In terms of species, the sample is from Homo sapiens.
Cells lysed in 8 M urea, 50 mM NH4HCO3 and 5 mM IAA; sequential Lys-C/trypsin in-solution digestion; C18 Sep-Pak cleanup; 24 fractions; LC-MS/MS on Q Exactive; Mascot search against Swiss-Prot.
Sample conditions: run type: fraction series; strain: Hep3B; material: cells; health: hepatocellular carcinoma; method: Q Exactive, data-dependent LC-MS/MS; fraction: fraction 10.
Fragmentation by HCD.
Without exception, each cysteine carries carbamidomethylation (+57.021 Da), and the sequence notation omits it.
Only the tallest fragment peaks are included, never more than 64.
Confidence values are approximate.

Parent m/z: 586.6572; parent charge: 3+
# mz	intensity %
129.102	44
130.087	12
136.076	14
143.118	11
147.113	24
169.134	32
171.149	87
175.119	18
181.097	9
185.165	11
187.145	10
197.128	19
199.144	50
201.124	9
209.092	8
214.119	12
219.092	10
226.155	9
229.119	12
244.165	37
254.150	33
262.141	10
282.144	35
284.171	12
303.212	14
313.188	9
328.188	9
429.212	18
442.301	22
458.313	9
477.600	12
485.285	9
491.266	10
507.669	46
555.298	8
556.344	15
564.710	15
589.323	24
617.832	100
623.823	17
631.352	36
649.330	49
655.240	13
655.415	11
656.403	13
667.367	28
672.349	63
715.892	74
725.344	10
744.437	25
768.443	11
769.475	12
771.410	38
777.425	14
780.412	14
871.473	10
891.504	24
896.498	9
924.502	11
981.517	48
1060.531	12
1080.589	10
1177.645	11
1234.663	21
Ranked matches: {"VVEPVGPVGFKPETFR": 0.99}
Elemental formula: C83H128N20O22
Theoretical neutral mass: 1756.9512 Da
Precursor mass error: -0.8 ppm
What each peak is: 175.119 y1; 649.330 y5; 777.425 y6; 924.502 y7; 981.517 y8; 491.266 y8 2+; 1080.589 y9; 1177.645 y10; 589.323 y10 2+; 1234.663 y11; 617.832 y11 2+; 667.367 y12 2+; 715.892 y13 2+; 477.600 y13 3+; 780.412 y14 2+; 199.144 b2; 328.188 b3; 771.410 y14-H2O 2+; 171.149 a2; 169.134 int(PV-CO); 197.128 int(PV); 201.124 int(VE-CO); 226.155 int(KP); 229.119 int(VE); 254.150 int(PVG)